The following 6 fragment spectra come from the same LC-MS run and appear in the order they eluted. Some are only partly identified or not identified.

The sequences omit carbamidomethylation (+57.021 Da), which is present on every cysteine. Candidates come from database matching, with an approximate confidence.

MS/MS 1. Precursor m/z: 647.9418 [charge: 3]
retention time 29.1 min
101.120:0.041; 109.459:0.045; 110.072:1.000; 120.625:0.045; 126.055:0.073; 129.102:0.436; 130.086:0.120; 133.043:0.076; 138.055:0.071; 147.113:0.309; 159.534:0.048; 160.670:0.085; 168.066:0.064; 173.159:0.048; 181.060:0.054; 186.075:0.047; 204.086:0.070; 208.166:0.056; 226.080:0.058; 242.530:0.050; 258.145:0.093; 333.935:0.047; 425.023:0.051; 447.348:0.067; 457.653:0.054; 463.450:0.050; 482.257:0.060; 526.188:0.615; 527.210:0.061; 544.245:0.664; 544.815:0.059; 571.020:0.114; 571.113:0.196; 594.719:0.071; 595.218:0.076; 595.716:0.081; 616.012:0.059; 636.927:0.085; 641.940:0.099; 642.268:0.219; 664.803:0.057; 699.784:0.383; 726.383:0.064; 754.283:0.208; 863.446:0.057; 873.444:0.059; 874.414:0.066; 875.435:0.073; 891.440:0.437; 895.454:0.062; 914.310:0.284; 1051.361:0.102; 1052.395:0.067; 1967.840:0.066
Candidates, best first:
#1 (carb)-QGSLDPLHHCGTCCEK (good)
Chemical formula: C76H120N26O28S3 | Calculated monoisotopic mass: 1940.7928 Da | Intensity explained: 72% | Source protein: Testis-expressed protein 35 (TEX35, Q5T0J7) | Order taken from the database: Q1-D5, P6-L7, G11-E15
Explained peaks: 110.072 -> imm(H); 129.102 -> y1-H2O; 130.086 -> y1-NH3; 133.043 -> imm(C(cam)); 147.113 -> y1; 258.145 -> y2-H2O; 457.653 -> y7++; 526.188 -> y8++; 527.210 -> b5-NH3; 544.245 -> b5; 594.719 -> y9++; 595.218 -> y9++ isotope; 595.716 -> y9++ 2nd isotope; 641.940 -> precursor-H2O+++; 642.268 -> precursor-NH3+++; 664.803 -> b12-H2O++; 699.784 -> y11++; 754.283 -> y6; 874.414 -> b8-NH3; 891.440 -> b8; 914.310 -> y7; 1051.361 -> y8

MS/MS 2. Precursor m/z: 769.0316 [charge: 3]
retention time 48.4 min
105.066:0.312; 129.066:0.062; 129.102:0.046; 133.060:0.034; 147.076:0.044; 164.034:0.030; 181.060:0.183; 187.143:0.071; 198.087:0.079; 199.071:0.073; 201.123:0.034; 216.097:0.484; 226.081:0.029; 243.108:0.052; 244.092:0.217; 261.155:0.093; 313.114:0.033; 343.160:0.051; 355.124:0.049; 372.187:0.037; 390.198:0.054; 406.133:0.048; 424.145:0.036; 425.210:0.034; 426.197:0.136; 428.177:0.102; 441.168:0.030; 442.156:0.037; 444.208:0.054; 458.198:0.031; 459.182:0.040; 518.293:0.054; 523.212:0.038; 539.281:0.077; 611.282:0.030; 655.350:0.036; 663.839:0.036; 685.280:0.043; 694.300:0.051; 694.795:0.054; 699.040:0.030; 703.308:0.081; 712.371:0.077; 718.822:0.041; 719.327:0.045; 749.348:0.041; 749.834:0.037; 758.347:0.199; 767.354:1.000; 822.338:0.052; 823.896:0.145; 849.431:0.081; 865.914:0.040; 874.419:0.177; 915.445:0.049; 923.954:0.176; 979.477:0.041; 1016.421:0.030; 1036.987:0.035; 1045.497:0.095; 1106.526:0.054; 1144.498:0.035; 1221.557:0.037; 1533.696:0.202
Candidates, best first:
#1 SQNQ(deam)VTIPSQDQEHGHKENK (tentative)
#2 SQN(deam)QVTIPSQDQEHGHKENK (tentative)
Source protein: Semenogelin-2 (SEMG2, Q02383)
Explained peaks for the leading candidate: 129.102 -> y1-H2O; 198.087 -> b2-H2O; 199.071 -> b2-NH3; 201.123 -> int VT; 216.097 -> b2; 243.108 -> int QN; 244.092 -> int NQ(deam); 261.155 -> y2; 313.114 -> b3-NH3; 343.160 -> int NQ(deam)V; 372.187 -> y3-H2O; 390.198 -> y3; 428.177 -> int PSQD; 441.168 -> b4-H2O; 442.156 -> b4-NH3; 444.208 -> int NQ(deam)VT; 459.182 -> b4; 518.293 -> y4; 611.282 -> y10++; 655.350 -> y5; 685.280 -> int PSQDQE; 712.371 -> y6; 718.822 -> y12++; 719.327 -> y12++ isotope; 758.347 -> y13-H2O++; 767.354 -> y13++; 823.896 -> y14++; 849.431 -> y7; 865.914 -> y15-NH3++; 874.419 -> y15++; 915.445 -> y16-NH3++; 923.954 -> y16++; 979.477 -> y17-H2O++; 1036.987 -> y18-NH3++; 1045.497 -> y18++; 1106.526 -> y9; 1221.557 -> y10; 1533.696 -> y13

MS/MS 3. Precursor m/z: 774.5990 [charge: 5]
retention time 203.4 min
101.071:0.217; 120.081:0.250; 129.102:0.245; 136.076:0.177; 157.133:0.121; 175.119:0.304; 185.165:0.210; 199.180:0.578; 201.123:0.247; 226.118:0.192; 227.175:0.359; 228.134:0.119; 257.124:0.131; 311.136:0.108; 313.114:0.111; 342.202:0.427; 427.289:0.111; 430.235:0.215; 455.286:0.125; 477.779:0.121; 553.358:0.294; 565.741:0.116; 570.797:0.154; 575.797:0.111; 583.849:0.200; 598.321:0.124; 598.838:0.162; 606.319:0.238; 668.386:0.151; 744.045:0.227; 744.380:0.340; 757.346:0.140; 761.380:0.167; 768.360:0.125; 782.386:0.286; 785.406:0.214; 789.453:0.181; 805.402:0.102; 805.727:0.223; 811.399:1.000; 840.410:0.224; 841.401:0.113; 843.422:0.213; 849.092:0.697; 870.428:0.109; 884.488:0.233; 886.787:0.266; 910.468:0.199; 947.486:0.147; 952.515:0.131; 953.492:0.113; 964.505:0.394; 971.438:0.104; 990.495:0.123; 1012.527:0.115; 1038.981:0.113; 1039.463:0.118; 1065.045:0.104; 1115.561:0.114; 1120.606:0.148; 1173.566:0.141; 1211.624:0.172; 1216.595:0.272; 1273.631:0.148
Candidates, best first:
#1 ILDIN(deam)SQVQQALLSDTSNPAYREDIEASKDHLKR (tentative)
#2 ILDINSQ(deam)VQQALLSDTSNPAYREDIEASKDHLKR (speculative)
#3 ILDINSQVQ(deam)QALLSDTSNPAYREDIEASKDHLKR (speculative)
Source protein: Sperm equatorial segment protein 1 (SPESP1, Q6UW49)
Explained peaks for the leading candidate: 101.071 -> imm(Q); 136.076 -> imm(Y); 175.119 -> y1; 199.180 -> a2; 201.123 -> int LS; 227.175 -> b2; 228.134 -> int QV; 257.124 -> int QQ; 342.202 -> b3; 427.289 -> a4; 455.286 -> b4; 477.779 -> y8++; 553.358 -> y4; 598.838 -> y10++; 668.386 -> y5; 744.045 -> y19+++; 744.380 -> y19+++ isotope; 782.386 -> y20+++; 785.406 -> b7; 811.399 -> y21+++; 849.092 -> y22+++; 886.787 -> y23+++; 910.468 -> y24+++; 964.505 -> y16++; 1012.527 -> b9; 1065.045 -> y18++; 1115.561 -> y19++; 1211.624 -> b11; 1216.595 -> y21++

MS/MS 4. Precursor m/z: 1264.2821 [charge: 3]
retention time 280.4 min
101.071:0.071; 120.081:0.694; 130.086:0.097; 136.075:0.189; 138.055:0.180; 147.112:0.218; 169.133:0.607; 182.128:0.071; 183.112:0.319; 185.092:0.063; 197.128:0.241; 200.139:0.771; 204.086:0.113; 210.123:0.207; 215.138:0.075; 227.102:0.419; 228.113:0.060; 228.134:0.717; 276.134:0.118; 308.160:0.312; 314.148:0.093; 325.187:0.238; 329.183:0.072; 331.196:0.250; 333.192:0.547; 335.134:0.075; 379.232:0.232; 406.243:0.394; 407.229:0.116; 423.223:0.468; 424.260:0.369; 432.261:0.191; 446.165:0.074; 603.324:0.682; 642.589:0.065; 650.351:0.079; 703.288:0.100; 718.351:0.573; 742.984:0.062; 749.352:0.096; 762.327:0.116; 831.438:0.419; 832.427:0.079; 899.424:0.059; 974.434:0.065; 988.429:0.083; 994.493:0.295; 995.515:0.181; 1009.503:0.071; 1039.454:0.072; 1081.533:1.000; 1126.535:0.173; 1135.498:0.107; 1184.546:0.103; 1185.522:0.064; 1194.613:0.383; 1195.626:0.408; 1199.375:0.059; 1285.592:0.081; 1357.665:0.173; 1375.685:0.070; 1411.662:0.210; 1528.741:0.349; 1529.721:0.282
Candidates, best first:
#1 QVPVPEPDTYN(deam)GIFTTLNFQGNYISYLDGNVWK (good)
#2 QVPVPEPDTYNGIFTTLN(deam)FQGNYISYLDGNVWK (speculative)
Chemical formula: C176H252N40O54 | Calculated monoisotopic mass: 3789.8203 Da | Intensity explained: 79% | Source protein: Leucine-rich repeat-containing protein 37B (LRRC37B, Q96QE4) | Order taken from the database: Q1-V2, P5-E6, P7-Y10, N11-I13, F14-Q20, G21-N22, G29-N30
Explained peaks for the leading candidate: 101.071 -> a1; 120.081 -> imm(F); 130.086 -> y1-NH3; 136.075 -> imm(Y); 147.112 -> y1; 169.133 -> int VP-CO; 197.128 -> int VP; 200.139 -> a2; 210.123 -> b2-H2O; 215.138 -> int TL; 227.102 -> int PE; 228.134 -> b2; 276.134 -> int FQ; 308.160 -> b3-NH3; 325.187 -> b3; 329.183 -> int TLN; 333.192 -> y2; 335.134 -> int GNY; 406.243 -> b4-H2O; 407.229 -> b4-NH3; 423.223 -> int PVPE; 424.260 -> b4; 432.261 -> y3; 603.324 -> y5; 650.351 -> b6; 703.288 -> int PEPDTY; 718.351 -> y6; 831.438 -> y7; 994.493 -> y8; 1081.533 -> y9; 1126.535 -> b10; 1194.613 -> y10; 1195.626 -> y10 isotope; 1357.665 -> y11; 1411.662 -> b13; 1528.741 -> y13

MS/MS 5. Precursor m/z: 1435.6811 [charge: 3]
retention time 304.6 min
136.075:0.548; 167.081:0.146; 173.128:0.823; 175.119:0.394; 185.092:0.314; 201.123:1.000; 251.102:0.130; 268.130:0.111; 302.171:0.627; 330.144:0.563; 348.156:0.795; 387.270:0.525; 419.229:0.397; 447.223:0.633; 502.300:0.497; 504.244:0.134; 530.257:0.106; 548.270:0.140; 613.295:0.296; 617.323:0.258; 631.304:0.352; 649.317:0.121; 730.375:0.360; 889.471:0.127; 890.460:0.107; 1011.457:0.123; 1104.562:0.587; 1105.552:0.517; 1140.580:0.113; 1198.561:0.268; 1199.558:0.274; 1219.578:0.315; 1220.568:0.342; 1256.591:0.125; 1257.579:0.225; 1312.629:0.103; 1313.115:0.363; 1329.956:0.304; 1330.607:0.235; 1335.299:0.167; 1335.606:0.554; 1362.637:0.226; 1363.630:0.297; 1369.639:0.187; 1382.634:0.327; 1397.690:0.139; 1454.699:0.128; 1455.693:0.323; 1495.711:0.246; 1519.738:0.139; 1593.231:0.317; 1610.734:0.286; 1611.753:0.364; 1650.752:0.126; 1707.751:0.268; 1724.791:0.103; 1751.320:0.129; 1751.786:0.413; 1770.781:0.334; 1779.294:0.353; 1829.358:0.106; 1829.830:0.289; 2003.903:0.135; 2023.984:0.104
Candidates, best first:
#1 SLTPSYVGSNDFENAVLDYVICHLDLYDSQSSVNDVIR (good)
Chemical formula: C188H286N48O66S | Calculated monoisotopic mass: 4304.0219 Da | Intensity explained: 58% | Source protein: Mitochondria-eating protein (SPATA18, Q8TC71) | Order taken from the database: S1-L2, P4-Y6, G8-E13, A15-V16, L17-D18, Y19-L24, S29-Q30, S31-N34, V36-I37
Explained peaks: 136.075 -> imm(Y); 167.081 -> int PS-H2O; 173.128 -> a2; 175.119 -> y1; 185.092 -> int PS; 201.123 -> b2; 251.102 -> int SY; 302.171 -> b3; 330.144 -> int PSY-H2O; 348.156 -> int PSY; 387.270 -> y3; 447.223 -> int PSYV; 502.300 -> y4; 504.244 -> int PSYVG; 631.304 -> b6-H2O; 649.317 -> b6; 730.375 -> b7-H2O; 889.471 -> y8; 1104.562 -> y10; 1198.561 -> y20++; 1219.578 -> y11; 1312.629 -> y22++; 1382.634 -> y12; 1397.690 -> y24++; 1454.699 -> y25++; 1495.711 -> y13; 1610.734 -> y14; 1770.781 -> y31-NH3++; 1779.294 -> y31++; 2003.903 -> y17-NH3

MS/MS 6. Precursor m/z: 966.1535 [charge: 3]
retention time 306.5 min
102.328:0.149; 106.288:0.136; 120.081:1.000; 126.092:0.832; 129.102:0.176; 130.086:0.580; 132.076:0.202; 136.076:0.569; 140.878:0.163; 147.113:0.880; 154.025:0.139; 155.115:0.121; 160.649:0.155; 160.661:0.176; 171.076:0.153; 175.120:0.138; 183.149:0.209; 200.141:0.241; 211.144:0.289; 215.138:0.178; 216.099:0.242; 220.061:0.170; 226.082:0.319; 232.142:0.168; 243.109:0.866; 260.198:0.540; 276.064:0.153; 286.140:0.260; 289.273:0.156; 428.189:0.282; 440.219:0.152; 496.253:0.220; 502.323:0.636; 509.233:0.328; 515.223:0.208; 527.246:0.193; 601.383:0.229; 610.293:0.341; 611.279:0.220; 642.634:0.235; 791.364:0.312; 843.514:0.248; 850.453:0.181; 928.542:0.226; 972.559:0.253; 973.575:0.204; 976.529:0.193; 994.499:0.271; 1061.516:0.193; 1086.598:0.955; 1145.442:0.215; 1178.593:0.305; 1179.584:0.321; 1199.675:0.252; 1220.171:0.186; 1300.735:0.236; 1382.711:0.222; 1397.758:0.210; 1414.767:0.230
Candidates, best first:
#1 NQNASLYK(ac)DCVFNTLNELEVELLK (firm)
Chemical formula: C127H202N32O43S | Calculated monoisotopic mass: 2895.4324 Da | Intensity explained: 65% | Source protein: Protein FAM209B (FAM209B, Q5JX69) | Order taken from the database: N1-Q2, N3-A4, L6-Y7, K8-F12, L18-E19, E21-L22
Explained peaks: 120.081 -> imm(F); 126.092 -> imm(K(ac)-NH3); 129.102 -> y1-H2O; 130.086 -> y1-NH3; 136.076 -> imm(Y); 147.113 -> y1; 215.138 -> int TL; 216.099 -> int NT; 226.082 -> b2-NH3; 243.109 -> b2; 260.198 -> y2; 276.064 -> int DC; 286.140 -> int K(ac)D; 428.189 -> b4; 502.323 -> y4; 515.223 -> b5; 601.383 -> y5; 610.293 -> b6-H2O; 611.279 -> b6-NH3; 791.364 -> b7; 843.514 -> y7; 972.559 -> y8; 1086.598 -> y9; 1199.675 -> y10; 1300.735 -> y11; 1382.711 -> y23-H2O++; 1397.758 -> y12-NH3; 1414.767 -> y12

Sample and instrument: This one is from Homo sapiens. Sample conditions: material: ejaculated spermatozoa. Protein digestion was performed with trypsin. Dissociation method: HCD.